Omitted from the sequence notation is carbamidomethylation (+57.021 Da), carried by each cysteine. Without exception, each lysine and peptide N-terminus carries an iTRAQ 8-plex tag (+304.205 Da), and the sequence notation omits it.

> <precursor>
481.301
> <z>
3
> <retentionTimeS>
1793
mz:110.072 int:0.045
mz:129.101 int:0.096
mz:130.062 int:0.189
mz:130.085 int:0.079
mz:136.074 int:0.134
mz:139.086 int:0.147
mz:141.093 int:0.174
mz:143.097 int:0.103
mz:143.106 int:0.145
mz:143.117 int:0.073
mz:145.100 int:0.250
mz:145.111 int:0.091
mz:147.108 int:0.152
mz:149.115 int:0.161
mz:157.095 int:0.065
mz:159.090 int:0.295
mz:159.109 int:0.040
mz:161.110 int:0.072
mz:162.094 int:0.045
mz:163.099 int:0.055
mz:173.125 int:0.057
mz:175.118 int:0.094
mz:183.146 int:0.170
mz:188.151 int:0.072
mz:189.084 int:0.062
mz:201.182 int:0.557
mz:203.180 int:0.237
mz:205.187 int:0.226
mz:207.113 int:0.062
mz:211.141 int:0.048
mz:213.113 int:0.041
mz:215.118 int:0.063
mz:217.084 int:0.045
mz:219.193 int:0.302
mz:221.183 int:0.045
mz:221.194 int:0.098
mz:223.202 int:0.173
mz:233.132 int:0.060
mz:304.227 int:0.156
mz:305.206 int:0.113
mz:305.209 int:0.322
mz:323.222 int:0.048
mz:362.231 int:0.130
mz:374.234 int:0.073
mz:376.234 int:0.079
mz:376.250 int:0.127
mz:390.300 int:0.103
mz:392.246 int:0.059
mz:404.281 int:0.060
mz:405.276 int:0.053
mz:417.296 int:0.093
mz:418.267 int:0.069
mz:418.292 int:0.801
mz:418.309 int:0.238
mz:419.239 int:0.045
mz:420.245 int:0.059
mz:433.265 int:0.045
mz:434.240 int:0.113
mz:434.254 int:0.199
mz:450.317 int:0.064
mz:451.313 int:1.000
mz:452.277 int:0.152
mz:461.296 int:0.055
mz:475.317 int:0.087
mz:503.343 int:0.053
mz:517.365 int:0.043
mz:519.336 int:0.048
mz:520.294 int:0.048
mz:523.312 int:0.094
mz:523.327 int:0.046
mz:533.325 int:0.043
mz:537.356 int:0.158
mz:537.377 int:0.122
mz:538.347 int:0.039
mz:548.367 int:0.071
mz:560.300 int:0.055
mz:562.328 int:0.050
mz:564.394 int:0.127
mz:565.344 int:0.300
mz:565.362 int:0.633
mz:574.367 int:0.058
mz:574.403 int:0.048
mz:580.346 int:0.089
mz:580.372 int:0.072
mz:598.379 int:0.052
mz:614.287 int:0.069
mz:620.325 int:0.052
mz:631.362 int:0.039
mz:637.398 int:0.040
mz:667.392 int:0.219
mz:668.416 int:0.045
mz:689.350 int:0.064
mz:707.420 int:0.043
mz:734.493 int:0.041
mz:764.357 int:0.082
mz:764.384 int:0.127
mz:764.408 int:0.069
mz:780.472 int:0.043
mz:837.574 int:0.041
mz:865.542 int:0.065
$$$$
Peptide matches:
1. LFPLSEK, probability 99%
Formula: C54[13C]14H112N14[15N]2O17
Calculated monoisotopic mass: 1440.8802 Da
Share of listed intensity explained: 27%
Backbone bonds with an ion: 6 of 6
Stretches of unproven order: none
Fragment annotation: 451.313 (y1), 418.292 (b1), 565.362 (b2), 305.209 (whole tag), 667.392 (y3), 537.377 (a2), 390.300 (a1), 580.372 (y2), 780.472 (y4)

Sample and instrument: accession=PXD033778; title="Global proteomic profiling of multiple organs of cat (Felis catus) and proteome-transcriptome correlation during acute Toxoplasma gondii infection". The sample is from Felis catus. The sample: time: 7 days post-infection. For digestion, trypsin was used. Spectrometer: TripleTOF 5600.